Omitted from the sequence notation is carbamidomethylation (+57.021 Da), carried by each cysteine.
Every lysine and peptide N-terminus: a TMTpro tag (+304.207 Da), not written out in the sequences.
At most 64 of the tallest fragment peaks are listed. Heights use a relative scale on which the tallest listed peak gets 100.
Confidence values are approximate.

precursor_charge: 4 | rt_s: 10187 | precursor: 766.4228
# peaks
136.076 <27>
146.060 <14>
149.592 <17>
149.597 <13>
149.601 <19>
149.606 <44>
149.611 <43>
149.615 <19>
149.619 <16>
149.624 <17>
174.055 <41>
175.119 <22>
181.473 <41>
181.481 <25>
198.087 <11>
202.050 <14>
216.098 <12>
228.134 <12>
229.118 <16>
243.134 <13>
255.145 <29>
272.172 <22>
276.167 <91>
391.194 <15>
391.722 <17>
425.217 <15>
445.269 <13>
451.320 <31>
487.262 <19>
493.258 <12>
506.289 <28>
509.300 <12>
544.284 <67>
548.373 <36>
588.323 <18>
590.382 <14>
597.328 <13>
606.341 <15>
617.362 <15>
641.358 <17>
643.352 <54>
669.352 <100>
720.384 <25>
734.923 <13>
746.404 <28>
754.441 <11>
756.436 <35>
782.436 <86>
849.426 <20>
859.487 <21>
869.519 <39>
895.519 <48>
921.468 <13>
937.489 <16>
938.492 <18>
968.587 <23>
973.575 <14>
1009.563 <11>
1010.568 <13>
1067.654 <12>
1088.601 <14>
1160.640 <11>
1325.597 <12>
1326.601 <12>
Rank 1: SNYLLNTTIAGVEEADVVLLVGTNPR (99%)
PTMs: only the fixed ones
Formula: C129[13C]7H225N33[15N]2O44
Calculated mass: 3061.6620 Da
Precursor error: +0.0 ppm
Share of listed intensity explained: 45%
Bond coverage: 14 of 25
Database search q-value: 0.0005
Neutral mass: 3061.662 Da
Residues whose order the peaks leave open: S1-N2, T7-D16, T23-N24
Marked peaks: 669.35 [b3] | 782.44 [b4] | 544.28 [y5] | 643.35 [y6] | 895.52 [b5] | 869.52 [y8] | 756.44 [y7] | 255.15 [y2-NH3] | 506.29 [b2] | 136.08 [Y immonium] | 968.59 [y9] | 175.12 [y1] | 272.17 [y2] | 487.26 [y4] | 641.36 [a3] | 229.12 [int VE] | 1010.57 [b6 13C] | 228.13 [int LN] | 1067.65 [y10] | 216.10 [int NT] | 1009.56 [b6] | 198.09 [int NT-H2O] | 754.44 [a4]

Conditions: Species in the dataset: Homo sapiens and Mus musculus. The sample: run type: fraction series; material: hippocampus; tmt channels: wild type and Crbn knockout mice (4 each); fraction: 14. The proteins were cleaved with trypsin. Spectra were acquired by HCD fragmentation; the instrument was Orbitrap Eclipse.